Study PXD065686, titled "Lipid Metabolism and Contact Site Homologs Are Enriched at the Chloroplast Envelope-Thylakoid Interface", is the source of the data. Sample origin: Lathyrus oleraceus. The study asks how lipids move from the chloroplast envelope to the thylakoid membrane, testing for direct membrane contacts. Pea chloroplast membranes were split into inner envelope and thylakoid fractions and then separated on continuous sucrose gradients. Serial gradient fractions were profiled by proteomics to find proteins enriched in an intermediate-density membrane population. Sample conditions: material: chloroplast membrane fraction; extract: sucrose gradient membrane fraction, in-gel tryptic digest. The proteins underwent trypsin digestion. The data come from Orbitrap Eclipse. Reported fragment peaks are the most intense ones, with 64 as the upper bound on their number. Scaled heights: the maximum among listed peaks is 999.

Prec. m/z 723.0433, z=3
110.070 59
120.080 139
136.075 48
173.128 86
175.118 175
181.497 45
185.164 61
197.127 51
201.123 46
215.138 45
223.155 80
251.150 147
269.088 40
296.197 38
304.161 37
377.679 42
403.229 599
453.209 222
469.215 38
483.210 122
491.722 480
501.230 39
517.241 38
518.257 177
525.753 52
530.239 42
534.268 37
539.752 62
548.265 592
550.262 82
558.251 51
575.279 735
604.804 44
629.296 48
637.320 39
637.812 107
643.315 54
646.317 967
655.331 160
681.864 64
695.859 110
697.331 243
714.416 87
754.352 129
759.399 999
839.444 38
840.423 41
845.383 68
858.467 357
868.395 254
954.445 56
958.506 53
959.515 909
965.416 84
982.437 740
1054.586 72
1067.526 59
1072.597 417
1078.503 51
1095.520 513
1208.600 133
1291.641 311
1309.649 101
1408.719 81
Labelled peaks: y1 (175.118); y2 (304.161); y3 (403.229); y4 (518.257); y5 (575.279); y6 (646.317); y7 (759.399); y8 (858.467); y9 (959.515); y10 (1072.597); b2 (251.150); b4 (453.209); b5 (550.262); b6 (697.331); b7 (754.352); b7²⁺ (377.679); b8 (868.395); b9 (982.437); b9²⁺ (491.722); b10 (1095.520); b10²⁺ (548.265); b11 (1208.600); b11²⁺ (604.804); b12 (1309.649); b12²⁺ (655.331); b13 (1408.719); y4-NH3 (501.230); y5-NH3 (558.251); y10-H2O (1054.586); b9-NH3 (965.416); b9-NH3²⁺ (483.210); b10-NH3 (1078.503); b10-NH3²⁺ (539.752); b12-H2O (1291.641); b13-H2O²⁺ (695.859); a2 (223.155); a9 (954.445); a10 (1067.526); LS-CO internal (173.128); LT-H2O internal (197.127); LS internal (201.123); LT internal (215.138); PFGNN internal (530.239); PFGNNL internal (643.315); Imm-H (110.070); Imm-F (120.080)
Best candidate: HLSDPFGNNLLTVIAGN[+0.9840]VER (prob. 0.99)
PTMs: deamidation on N17; Chemical formula: C95H151N27O31; Explained intensity: 92%; Cleavages seen: 17 of 19; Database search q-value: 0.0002; Observed mass: 2166.108 Da